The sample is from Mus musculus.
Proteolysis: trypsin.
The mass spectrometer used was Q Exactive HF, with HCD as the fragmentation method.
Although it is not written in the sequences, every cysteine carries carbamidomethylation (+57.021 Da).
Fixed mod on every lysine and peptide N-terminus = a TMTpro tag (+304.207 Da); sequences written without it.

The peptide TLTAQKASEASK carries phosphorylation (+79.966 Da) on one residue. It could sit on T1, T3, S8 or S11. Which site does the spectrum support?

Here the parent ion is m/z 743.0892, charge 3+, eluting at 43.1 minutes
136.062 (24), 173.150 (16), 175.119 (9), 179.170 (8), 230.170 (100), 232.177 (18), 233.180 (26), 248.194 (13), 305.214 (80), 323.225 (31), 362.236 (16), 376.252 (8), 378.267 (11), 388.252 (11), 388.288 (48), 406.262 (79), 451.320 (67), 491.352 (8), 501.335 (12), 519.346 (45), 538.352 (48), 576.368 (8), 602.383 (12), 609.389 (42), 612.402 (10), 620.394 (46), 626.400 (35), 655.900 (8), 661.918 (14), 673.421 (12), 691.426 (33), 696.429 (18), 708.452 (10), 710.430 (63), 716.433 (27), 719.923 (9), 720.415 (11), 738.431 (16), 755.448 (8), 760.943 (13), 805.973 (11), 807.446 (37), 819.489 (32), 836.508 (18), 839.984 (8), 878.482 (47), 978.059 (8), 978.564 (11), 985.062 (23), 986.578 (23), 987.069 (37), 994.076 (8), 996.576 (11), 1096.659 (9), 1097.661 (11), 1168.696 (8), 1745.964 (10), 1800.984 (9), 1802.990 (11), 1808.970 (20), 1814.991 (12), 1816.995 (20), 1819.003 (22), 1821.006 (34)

Assigned site S8: TLTAQKAS(+79.97)EASK. y2 at 538.352, y3 at 609.389 and y4 at 738.431 will fit S8 but will not fit S11. Looking at b3 at 620.394, b6++ at 626.400 and b4 at 691.426, the match is with S8, not with T3. Take b1 at 406.262, b2 at 519.346 and b3 at 620.394: this evidence fits S8 and not T1.

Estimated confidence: 0.99
Marked peaks: 451.320 y1; 538.352 y2; 609.389 y3; 738.431 y4; 406.262 b1; 519.346 b2; 620.394 b3; 691.426 b4; 819.489 b5; 626.400 b6++; 661.918 b7++; 720.415 y4-H2O; 807.446 y5-H3PO4; 878.482 y6-H3PO4; 655.900 y7-H3PO4++; 719.923 y8-H3PO4++; 755.448 y9-H3PO4++; 805.973 y10-H3PO4++; 501.335 b2-H2O; 602.383 b3-H2O; 673.421 b4-H2O; 696.429 b8-H3PO4++; 760.943 b9-H3PO4++; 839.984 b11-H3PO4++; 378.267 a1; 491.352 a2; 710.430 precursor-H3PO4+++; 305.214 intact tag